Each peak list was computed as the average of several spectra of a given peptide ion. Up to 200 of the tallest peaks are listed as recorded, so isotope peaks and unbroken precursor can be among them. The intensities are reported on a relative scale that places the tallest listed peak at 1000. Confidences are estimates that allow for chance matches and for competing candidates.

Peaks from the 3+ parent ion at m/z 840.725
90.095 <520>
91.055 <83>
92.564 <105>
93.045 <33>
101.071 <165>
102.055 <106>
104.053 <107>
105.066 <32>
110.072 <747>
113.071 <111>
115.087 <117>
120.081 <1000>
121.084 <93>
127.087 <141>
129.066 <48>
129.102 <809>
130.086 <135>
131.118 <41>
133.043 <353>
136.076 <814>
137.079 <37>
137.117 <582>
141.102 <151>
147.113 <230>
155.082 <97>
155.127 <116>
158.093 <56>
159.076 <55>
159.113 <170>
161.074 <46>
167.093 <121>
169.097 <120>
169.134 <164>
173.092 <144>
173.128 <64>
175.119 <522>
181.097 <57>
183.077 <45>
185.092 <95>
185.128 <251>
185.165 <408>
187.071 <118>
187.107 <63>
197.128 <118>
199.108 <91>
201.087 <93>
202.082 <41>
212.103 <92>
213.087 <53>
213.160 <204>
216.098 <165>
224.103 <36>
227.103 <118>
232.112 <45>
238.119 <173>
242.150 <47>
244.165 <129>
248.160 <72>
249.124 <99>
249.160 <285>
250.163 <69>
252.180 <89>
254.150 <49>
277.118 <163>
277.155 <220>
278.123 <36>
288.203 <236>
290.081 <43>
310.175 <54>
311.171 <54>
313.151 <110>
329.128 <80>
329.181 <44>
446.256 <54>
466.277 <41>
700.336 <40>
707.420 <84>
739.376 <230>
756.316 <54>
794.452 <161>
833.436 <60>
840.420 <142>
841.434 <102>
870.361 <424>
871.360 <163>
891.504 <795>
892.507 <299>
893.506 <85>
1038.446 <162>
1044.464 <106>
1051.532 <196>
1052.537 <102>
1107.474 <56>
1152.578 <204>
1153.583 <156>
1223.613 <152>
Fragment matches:
* 175.119 = y1
* 466.277 = y3
* 707.420 = y6
* 794.452 = y7
* 891.504 = y8
* 446.256 = y8 2+
* 1051.532 = y9
* 1152.578 = y10
* 1223.613 = y11
* 756.316 = b6
* 870.361 = b7
* 1038.446 = b9
* 158.093 = y1-NH3
* 216.098 = int(SGA)
* 242.150 = int(GAI)
* 313.151 = int(PSGA)
* 329.128 = int(PAC(cam))
* 329.181 = int(SGAI)
* 102.055 = E immonium
* 110.072 = H immonium
* 133.043 = C(cam) immonium
* 136.076 = Y immonium
* 137.079 = Y immonium isotope
* 871.360 = b7 isotope
* 892.507 = y8 isotope
* 893.506 = y8 2nd isotope
* 1052.537 = y9 isotope
* 1153.583 = y10 isotope
Leading candidate: LC(cam)EHCLNPAC(cam)VATC(cam)PSGAIYKR (prob. 0.99)
Calculated monoisotopic mass: 2519.1542 Da
Bond coverage: 11 of 21
Species: Escherichia coli

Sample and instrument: The biological material was derived from Escherichia coli. Fragmentation | HCD.